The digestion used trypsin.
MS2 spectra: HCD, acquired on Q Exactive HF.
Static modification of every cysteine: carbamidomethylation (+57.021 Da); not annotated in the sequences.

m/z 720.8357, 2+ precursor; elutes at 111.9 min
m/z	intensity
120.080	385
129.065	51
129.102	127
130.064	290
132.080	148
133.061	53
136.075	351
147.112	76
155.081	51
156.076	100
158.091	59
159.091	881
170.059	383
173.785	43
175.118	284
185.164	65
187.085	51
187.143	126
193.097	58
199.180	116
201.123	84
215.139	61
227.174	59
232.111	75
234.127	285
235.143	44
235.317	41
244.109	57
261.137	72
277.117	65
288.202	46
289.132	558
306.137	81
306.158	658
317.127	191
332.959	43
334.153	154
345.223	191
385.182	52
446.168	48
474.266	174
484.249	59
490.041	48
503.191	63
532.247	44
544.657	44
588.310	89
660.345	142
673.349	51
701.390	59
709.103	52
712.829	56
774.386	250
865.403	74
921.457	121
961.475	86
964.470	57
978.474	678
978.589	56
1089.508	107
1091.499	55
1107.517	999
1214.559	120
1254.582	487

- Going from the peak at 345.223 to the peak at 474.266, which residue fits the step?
  It works out to 129.043, which fits glutamate (E) (residue mass 129.043).

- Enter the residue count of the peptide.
  The peptide has 11 residues.

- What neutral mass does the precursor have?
  From (m/z − 1.00728) × 2 we get 1439.657 Da.

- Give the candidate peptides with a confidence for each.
  WFEGFNWEGLR (99%)

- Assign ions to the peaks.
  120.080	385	imm(F)
129.065	51	?
129.102	127	?
130.064	290	?
132.080	148	?
133.061	53	?
136.075	351	?
147.112	76	?
155.081	51	?
156.076	100	?
158.091	59	y1-NH3
159.091	881	imm(W)
170.059	383	?
173.785	43	?
175.118	284	y1
185.164	65	?
187.085	51	?
187.143	126	?
193.097	58	?
199.180	116	?
201.123	84	?
215.139	61	?
227.174	59	?
232.111	75	?
234.127	285	?
235.143	44	?
235.317	41	?
244.109	57	?
261.137	72	?
277.117	65	internal-FE
288.202	46	y2
289.132	558	?
306.137	81	?
306.158	658	a2
317.127	191	?
332.959	43	?
334.153	154	b2
345.223	191	y3
385.182	52	?
446.168	48	?
474.266	174	y4
484.249	59	?
490.041	48	?
503.191	63	?
532.247	44	?
544.657	44	?
588.310	89	?
660.345	142	y5
673.349	51	?
701.390	59	?
709.103	52	?
712.829	56	?
774.386	250	y6
865.403	74	?
921.457	121	y7
961.475	86	?
964.470	57	?
978.474	678	y8
978.589	56	?
1089.508	107	y9-H2O
1091.499	55	?
1107.517	999	y9
1214.559	120	?
1254.582	487	y10